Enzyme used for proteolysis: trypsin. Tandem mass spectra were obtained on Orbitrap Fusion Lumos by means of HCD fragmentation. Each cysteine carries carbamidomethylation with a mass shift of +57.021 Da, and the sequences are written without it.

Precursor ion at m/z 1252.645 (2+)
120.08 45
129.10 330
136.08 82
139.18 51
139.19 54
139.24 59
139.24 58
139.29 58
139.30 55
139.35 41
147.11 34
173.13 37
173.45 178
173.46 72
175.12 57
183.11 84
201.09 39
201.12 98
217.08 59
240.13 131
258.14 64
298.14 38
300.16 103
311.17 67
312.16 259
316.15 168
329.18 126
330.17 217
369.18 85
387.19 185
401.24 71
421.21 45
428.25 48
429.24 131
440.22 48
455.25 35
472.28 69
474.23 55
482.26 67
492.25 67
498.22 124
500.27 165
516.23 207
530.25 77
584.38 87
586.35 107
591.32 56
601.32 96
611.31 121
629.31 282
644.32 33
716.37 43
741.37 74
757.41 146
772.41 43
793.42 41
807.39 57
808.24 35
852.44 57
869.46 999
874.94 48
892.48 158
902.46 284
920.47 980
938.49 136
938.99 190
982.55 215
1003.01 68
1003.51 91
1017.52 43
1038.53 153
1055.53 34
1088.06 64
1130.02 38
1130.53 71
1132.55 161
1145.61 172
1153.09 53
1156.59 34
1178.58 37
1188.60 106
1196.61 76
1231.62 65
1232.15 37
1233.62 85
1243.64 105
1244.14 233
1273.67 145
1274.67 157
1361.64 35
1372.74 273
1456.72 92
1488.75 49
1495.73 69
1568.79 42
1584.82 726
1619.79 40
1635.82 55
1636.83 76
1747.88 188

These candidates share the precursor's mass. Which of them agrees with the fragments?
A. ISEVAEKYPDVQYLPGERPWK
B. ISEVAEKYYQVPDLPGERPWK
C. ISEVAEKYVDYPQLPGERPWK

Choice A, ISEVAEKYPDVQYLPGERPWK. The b and y ions that match come to 25 for A, 19 for B and 19 for C.

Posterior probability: 99%
Marked peaks: 147.11 -> y1, 586.35 -> y4, 772.41 -> y6, 869.46 -> y7, 982.55 -> y8, 1145.61 -> y9, 1273.67 -> y10, 1372.74 -> y11, 1584.82 -> y13, 1747.88 -> y14, 938.49 -> y15^2, 1003.01 -> y16^2, 1038.53 -> y17^2, 1088.06 -> y18^2, 201.12 -> b2, 330.17 -> b3, 429.24 -> b4, 500.27 -> b5, 629.31 -> b6, 757.41 -> b7, 920.47 -> b8, 1017.52 -> b9, 1132.55 -> b10, 1231.62 -> b11, 1635.82 -> b14, 129.10 -> y1-H2O, 852.44 -> y7-NH3, 183.11 -> b2-H2O, 312.16 -> b3-H2O, 482.26 -> b5-H2O, 611.31 -> b6-H2O, 902.46 -> b8-H2O, 173.13 -> a2, 401.24 -> a4, 472.28 -> a5, 601.32 -> a6, 892.48 -> a8, 1243.64 -> prec-H2O^2, 1244.14 -> prec-NH3^2, 201.09 -> int AE, 217.08 -> int SE, 240.13 -> int EK-H2O, 258.14 -> int EK, 298.14 -> int SEV-H2O, 300.16 -> int EVA, 311.17 -> int AEK-H2O, 316.15 -> int SEV, 329.18 -> int AEK, 387.19 -> int SEVA, 421.21 -> int EKY, 428.25 -> int VAEK, 440.22 -> int PDVQ, 492.25 -> int AEKY, 136.08 -> imm(Y), 938.99 -> y15^2 iso1, 1003.51 -> y16^2 iso1, 1274.67 -> y10 iso1, 1636.83 -> b14 iso1